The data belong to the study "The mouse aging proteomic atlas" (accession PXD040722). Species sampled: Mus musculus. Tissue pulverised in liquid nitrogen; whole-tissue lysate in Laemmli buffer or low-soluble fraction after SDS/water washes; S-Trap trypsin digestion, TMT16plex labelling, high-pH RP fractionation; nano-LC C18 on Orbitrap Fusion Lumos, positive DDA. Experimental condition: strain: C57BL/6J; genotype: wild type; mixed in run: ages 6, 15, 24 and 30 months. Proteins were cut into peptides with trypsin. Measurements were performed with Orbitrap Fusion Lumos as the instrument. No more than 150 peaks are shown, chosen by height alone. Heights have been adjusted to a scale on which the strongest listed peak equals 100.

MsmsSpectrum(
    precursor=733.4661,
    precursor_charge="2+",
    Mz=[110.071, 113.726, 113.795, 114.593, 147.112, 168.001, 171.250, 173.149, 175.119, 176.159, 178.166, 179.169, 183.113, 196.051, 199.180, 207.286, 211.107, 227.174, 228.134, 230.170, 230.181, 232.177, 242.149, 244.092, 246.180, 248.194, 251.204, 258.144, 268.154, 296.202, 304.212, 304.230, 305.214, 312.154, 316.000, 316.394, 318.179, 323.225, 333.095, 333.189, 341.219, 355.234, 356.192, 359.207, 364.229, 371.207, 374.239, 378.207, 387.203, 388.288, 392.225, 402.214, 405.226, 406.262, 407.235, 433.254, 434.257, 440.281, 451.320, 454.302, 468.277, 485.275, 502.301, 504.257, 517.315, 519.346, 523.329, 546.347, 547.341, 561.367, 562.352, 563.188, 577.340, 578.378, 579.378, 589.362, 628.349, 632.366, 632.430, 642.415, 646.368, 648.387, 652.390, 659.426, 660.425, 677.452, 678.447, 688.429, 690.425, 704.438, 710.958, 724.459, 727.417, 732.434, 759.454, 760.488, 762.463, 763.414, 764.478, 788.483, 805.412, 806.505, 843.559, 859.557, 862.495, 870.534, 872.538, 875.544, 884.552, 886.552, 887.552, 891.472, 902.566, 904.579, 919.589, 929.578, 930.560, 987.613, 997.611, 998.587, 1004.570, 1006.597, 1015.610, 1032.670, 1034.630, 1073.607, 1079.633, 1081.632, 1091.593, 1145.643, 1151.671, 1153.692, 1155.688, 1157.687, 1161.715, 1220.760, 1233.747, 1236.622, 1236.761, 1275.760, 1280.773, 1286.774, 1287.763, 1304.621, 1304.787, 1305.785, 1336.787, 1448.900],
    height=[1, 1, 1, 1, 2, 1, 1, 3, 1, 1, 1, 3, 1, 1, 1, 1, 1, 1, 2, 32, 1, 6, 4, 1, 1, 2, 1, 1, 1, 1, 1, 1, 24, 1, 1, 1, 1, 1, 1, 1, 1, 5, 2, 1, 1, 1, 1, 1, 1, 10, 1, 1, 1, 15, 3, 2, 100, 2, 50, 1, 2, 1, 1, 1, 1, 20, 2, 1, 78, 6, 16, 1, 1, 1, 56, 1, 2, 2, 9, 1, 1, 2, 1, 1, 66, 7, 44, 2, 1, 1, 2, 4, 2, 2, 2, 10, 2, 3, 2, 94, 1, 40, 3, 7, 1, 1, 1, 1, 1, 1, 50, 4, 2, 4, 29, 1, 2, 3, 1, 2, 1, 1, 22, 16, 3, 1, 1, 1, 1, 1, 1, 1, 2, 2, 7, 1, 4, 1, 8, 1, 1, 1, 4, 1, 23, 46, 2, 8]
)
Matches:
- [+304.2071]-EIIQVQK[+304.2071] 99%
Monoisotopic mass: 1464.9161 Da; Matched intensity: 73%; Cleavages seen: 6 of 6; From protein: Titin (Ttn, A2ASS6); Taxon: Mus musculus; Order not fixed by the main ion series: none
Assignments: 451.320 is y1, 579.378 is y2, 678.447 is y3, 806.505 is y4, 919.589 is y5, 1032.670 is y6, 434.257 is b1, 547.341 is b2, 660.425 is b3, 788.483 is b4, 887.552 is b5, 1015.610 is b6, 561.367 is y2-H2O, 562.352 is y2-NH3, 902.566 is y5-NH3, 642.415 is b3-H2O, 998.587 is b6-NH3, 406.262 is a1, 519.346 is a2, 632.430 is a3, 760.488 is a4, 859.557 is a5, 987.613 is a6, 724.459 is p-H2O^2+, 199.180 is internal II-CO, 227.174 is internal II, 228.134 is internal QV, 242.149 is internal IQ, 341.219 is internal IQV, 355.234 is internal IIQ, 356.192 is internal QVQ, 454.302 is internal IIQV, 305.214 is cleaved tag